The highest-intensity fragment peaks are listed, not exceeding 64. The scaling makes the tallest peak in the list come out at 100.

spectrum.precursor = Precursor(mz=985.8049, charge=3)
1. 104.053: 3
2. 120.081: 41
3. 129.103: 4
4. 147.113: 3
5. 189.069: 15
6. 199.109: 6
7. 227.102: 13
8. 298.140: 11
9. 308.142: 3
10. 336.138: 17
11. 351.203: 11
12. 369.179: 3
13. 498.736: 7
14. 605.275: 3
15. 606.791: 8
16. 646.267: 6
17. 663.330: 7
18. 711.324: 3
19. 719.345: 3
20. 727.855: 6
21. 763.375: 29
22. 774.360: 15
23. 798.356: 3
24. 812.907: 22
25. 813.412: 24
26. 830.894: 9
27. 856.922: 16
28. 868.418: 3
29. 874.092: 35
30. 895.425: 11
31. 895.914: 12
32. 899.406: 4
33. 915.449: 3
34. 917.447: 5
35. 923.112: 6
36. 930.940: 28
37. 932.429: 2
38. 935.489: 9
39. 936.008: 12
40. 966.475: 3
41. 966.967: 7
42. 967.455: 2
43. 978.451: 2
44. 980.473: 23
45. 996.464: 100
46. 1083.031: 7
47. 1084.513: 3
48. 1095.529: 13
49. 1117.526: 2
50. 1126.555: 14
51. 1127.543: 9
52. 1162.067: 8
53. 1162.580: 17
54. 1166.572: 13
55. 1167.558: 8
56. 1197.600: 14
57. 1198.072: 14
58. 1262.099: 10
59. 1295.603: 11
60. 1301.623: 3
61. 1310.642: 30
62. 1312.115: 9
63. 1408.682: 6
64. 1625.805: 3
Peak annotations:
  147.113 y1
  351.203 y3
  711.324 y7
  798.356 y8
  899.406 y9
  996.464 y10
  498.736 y10^2
  1095.529 y11
  1166.572 y12
  1295.603 y13
  1408.682 y14
  1083.031 y20^2
  1126.555 y21^2
  1162.067 y22^2
  1197.600 y23^2
  1262.099 y24^2
  1310.642 y25^2
  874.092 y25^3
  923.112 y26^3
  189.069 b2
  336.138 b3
  774.360 b14^2
  830.894 b15^2
  895.425 b16^2
  930.940 b17^2
  980.473 b18^2
  129.103 y1-H2O
  978.451 y10-H2O
  1117.526 y21-H2O^2
  1301.623 y25-H2O^2
  308.142 a3
  199.109 int PT
  227.102 int PE
  298.140 int PEA
  369.179 int PEAA
  104.053 Imm-M
  120.081 Imm-F
Peptide call: MGFPEAASSFRTHQIEAVPTSSASDGFK
Confidence: 0.99
Alternative assignments: -
PTMs: none
Molecular formula: C129H195N35O43S
Theoretical neutral mass: 2954.3869 Da
Precursor mass error: +2.0 ppm
Matched intensity: 67%
Cleavages seen: 17 of 27
Protein's organism: Homo sapiens

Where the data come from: Sample organism: Homo sapiens. The sample: method: Q Exactive, LC-MS/MS. The protein sample was treated with trypsin for digestion. Method used for fragmentation: HCD.